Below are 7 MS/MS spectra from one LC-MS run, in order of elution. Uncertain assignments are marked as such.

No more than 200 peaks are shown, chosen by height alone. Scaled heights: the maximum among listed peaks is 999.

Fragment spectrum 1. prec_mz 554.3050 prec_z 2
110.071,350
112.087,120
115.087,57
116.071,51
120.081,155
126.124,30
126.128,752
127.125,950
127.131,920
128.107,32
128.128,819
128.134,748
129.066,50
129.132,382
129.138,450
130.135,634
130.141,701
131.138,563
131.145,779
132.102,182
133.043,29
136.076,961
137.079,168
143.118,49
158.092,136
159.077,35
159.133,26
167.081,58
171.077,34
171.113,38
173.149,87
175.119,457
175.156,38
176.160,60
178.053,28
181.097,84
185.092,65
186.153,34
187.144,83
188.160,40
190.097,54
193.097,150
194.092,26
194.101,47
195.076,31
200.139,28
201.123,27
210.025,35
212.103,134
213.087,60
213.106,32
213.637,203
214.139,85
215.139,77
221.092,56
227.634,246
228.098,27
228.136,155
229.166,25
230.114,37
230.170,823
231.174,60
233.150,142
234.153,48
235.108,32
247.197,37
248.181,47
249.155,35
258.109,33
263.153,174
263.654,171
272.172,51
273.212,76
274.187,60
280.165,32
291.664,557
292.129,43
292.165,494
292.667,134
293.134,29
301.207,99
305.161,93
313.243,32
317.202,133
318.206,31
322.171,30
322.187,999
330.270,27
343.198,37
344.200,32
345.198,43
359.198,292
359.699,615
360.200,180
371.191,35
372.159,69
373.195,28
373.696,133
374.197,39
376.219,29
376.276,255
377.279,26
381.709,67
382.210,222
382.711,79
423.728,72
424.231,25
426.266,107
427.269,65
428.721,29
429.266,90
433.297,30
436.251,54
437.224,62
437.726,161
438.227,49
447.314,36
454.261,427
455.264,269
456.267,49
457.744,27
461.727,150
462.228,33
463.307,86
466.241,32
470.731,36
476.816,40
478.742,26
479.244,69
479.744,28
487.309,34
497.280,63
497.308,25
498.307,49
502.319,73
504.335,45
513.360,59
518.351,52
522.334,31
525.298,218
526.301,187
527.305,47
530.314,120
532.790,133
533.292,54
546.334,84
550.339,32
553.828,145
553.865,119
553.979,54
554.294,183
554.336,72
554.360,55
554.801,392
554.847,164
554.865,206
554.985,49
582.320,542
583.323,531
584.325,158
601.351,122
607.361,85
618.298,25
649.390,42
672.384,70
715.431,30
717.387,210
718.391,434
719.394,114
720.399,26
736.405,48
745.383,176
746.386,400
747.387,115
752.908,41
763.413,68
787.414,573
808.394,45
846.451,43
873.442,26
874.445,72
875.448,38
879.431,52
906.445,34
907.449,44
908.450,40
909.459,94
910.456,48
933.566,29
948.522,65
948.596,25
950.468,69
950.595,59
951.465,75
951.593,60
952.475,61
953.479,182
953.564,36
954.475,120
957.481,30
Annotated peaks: nothing assigned
Match: none found

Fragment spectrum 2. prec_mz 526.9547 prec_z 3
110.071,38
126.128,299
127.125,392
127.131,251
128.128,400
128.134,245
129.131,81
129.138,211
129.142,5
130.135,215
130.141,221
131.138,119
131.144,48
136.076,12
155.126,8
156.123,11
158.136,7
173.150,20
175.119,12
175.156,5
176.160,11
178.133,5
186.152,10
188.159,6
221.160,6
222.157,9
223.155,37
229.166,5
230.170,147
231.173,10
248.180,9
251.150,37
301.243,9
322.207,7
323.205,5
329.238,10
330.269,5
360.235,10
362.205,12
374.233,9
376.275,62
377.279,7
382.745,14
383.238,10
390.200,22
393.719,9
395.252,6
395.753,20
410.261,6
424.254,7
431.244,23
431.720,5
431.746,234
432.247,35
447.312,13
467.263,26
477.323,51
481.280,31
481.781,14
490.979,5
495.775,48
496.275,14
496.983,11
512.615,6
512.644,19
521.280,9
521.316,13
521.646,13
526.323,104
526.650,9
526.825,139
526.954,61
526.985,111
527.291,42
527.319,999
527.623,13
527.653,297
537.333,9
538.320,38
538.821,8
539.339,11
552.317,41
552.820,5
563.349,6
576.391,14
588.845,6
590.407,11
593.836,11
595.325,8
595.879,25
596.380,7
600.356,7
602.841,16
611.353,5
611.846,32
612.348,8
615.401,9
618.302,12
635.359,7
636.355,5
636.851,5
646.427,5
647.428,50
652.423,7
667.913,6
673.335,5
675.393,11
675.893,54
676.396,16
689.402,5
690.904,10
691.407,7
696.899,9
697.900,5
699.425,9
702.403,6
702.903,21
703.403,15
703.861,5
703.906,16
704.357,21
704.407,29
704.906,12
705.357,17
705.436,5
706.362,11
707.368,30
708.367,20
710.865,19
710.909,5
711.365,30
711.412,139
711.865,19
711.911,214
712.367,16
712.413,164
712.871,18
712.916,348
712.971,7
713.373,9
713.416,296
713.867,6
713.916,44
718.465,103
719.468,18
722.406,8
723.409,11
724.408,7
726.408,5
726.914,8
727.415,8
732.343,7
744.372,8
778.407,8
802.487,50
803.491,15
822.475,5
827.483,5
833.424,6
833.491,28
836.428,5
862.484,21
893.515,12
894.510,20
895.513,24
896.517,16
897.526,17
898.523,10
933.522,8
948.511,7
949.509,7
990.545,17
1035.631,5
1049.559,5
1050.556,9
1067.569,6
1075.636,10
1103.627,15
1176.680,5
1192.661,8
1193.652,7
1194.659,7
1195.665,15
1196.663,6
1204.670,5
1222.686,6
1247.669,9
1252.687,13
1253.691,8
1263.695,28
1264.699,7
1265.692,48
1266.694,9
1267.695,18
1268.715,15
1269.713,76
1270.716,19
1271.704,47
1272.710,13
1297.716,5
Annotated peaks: nothing assigned
Match: unidentified

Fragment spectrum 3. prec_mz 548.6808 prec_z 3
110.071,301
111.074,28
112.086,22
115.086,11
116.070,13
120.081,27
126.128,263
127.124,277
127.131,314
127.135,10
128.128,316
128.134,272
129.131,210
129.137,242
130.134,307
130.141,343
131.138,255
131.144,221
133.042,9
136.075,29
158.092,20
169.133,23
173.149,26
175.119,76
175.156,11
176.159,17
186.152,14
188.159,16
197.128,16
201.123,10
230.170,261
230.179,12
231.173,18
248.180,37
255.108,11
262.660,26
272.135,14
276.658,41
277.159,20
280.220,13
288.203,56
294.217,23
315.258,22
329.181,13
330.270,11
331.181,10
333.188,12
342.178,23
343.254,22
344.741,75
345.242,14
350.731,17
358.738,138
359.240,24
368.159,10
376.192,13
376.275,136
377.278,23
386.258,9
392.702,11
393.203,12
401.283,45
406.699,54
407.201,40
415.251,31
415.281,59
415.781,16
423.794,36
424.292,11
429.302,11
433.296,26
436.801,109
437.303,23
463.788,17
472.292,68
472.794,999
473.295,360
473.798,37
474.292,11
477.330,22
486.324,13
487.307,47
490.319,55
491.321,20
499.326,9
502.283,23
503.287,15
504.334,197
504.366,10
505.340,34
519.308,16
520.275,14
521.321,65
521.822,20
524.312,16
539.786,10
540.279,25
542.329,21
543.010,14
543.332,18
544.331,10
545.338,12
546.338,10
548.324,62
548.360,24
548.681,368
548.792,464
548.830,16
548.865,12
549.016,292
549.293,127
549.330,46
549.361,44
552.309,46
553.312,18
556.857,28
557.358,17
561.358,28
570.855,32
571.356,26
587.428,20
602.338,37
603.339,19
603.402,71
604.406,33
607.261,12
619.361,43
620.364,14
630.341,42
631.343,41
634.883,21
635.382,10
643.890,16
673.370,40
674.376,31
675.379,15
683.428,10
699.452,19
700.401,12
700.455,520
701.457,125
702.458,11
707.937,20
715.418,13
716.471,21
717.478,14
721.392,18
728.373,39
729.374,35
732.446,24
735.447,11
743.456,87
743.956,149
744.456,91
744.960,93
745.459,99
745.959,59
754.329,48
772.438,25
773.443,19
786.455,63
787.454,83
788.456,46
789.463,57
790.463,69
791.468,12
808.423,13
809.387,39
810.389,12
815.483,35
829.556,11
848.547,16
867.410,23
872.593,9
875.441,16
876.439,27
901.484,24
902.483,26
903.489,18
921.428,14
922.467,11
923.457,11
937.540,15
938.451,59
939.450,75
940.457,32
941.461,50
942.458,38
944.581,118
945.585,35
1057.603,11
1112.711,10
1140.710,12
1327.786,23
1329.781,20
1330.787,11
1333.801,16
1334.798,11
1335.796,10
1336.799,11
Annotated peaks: nothing assigned
Match: unknown
Several fragments fit a peptide of similar m/z: (+229.16)-LFAC(+57.02)SNR/2 at m/z 548.79, with y1 175.119, y3 376.192, b2 490.319, b3 561.358, y5 607.261, b4 721.392, y6 754.329, b5 808.423, b6 922.467

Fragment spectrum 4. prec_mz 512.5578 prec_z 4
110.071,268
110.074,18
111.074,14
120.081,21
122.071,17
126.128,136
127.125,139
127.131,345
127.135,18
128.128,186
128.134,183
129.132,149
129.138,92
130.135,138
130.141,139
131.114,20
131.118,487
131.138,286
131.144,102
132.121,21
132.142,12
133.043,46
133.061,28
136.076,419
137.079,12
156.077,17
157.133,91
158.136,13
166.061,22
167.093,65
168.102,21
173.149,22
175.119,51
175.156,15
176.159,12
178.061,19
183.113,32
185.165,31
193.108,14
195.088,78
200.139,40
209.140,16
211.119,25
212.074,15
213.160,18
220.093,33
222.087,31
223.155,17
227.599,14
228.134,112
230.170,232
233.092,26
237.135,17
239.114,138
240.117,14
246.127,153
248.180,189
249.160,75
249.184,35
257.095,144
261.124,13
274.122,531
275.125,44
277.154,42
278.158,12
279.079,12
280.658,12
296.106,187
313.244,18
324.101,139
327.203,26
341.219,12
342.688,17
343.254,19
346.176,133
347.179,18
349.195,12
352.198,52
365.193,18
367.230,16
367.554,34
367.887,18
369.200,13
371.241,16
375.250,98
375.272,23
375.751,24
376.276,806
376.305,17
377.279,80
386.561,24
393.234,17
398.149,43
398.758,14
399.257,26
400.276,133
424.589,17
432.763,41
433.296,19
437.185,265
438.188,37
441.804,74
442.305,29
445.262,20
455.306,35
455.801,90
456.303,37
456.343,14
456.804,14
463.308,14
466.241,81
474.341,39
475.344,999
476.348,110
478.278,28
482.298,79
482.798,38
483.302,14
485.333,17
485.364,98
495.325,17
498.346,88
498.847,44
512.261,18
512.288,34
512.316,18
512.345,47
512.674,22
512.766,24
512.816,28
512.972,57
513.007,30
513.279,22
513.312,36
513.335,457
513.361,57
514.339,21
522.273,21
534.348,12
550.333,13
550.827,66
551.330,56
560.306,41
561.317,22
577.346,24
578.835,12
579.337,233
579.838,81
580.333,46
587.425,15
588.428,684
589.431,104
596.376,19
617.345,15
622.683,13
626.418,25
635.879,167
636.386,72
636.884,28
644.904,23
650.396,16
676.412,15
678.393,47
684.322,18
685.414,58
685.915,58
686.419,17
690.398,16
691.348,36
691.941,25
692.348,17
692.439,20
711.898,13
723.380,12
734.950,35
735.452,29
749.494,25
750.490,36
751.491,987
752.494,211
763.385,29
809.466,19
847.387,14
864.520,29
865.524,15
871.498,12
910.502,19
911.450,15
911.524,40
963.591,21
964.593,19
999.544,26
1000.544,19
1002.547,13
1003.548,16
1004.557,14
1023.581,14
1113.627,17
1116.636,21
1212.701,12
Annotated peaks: nothing assigned
Match: unidentified

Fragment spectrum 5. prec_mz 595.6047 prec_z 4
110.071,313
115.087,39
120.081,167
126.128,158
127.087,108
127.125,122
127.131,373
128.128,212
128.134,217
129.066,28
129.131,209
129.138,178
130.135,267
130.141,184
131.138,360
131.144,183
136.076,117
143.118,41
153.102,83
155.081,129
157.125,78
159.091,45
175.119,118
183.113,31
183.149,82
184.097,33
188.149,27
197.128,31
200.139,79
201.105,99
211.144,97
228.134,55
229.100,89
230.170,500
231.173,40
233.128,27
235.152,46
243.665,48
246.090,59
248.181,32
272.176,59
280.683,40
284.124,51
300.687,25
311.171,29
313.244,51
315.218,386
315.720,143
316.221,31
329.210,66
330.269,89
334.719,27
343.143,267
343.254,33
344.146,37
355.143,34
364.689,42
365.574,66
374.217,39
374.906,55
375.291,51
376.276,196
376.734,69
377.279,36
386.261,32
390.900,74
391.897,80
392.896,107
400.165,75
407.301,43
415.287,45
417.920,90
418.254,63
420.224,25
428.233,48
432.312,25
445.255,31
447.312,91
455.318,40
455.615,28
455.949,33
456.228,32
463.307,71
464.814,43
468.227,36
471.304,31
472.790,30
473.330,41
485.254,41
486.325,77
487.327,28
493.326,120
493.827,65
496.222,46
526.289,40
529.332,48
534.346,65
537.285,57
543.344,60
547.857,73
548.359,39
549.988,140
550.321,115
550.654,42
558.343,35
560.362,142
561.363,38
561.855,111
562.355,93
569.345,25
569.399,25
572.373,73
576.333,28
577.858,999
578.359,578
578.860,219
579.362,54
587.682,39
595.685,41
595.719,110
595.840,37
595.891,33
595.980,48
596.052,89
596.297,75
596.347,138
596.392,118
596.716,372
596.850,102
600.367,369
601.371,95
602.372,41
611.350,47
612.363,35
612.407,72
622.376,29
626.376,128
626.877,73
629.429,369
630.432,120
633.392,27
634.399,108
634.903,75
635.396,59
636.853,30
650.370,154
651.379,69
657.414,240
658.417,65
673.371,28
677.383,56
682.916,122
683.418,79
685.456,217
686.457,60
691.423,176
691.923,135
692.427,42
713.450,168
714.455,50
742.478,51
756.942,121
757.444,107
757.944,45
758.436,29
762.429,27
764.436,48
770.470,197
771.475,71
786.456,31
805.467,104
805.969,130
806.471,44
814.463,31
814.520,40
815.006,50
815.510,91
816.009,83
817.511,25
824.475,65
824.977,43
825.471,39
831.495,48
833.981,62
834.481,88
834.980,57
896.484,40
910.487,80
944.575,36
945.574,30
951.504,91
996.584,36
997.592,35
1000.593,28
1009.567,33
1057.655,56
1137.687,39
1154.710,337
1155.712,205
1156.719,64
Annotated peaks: nothing assigned
Match: none found

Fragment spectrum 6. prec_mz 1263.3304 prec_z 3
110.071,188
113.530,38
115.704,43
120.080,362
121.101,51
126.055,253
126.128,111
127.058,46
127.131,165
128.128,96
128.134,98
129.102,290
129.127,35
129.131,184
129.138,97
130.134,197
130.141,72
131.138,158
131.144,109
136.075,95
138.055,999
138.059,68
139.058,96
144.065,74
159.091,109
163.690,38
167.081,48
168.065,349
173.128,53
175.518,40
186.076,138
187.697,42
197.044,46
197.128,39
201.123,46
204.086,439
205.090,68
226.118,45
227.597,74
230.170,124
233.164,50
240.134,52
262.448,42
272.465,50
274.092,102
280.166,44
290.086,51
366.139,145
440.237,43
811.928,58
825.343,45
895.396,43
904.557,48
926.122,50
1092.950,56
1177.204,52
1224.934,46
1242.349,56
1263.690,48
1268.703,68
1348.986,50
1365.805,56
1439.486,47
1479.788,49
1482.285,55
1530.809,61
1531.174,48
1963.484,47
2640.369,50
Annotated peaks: nothing assigned
Match: unknown

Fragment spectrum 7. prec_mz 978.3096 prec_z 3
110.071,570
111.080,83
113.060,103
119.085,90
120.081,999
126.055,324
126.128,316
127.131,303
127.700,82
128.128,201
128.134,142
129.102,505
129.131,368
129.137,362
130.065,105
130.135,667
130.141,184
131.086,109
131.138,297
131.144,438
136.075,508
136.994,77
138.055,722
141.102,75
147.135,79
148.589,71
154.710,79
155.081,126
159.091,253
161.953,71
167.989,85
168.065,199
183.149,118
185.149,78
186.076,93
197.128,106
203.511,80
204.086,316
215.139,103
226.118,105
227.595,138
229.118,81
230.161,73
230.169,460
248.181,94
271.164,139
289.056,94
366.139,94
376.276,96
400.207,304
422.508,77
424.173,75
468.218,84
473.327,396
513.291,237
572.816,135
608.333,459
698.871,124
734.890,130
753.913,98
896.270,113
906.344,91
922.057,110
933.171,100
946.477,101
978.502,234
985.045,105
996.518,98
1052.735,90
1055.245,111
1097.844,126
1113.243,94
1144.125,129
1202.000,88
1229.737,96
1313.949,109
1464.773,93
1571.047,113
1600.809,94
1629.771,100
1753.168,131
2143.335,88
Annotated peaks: nothing assigned
Match: none found

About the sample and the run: This one is from Mus musculus. Sample details: strain: C57BL/6N; sex: male and female mixed in TMT set. The proteins underwent trypsin digestion. Fragmentation was carried out by HCD, with Orbitrap Exploris 240 as the instrument.